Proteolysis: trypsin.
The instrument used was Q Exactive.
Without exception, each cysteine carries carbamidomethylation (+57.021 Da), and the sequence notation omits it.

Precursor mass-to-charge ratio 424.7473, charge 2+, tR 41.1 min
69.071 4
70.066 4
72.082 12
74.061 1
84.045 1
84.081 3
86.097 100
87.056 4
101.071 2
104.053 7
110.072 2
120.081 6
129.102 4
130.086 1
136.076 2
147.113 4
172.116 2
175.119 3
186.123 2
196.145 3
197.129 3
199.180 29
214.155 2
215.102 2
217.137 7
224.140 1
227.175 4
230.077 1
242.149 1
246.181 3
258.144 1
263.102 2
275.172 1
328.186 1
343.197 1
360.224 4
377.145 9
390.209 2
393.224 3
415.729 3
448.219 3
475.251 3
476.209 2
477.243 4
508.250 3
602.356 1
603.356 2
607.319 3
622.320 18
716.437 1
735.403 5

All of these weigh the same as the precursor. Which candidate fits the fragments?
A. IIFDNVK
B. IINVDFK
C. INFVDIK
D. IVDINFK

The answer is IIFDNVK, option A. Ion types: b and y; matched: 7 for A, 4 for B, 2 for C and 3 for D.

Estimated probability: 99%
Fragment annotation:
86.097 → imm(L/I)
199.180 → a2
622.320 → y5
72.082 → imm(V)
377.145 → internal FDN
120.081 → imm(F)
735.403 → y6
227.175 → b2
360.224 → y3
147.113 → y1
87.056 → imm(N)
129.102 → y1-18
475.251 → y4
246.181 → y2
84.081 → imm(K-17)
263.102 → internal FD
130.086 → y1-17
230.077 → internal DN
343.197 → y3-17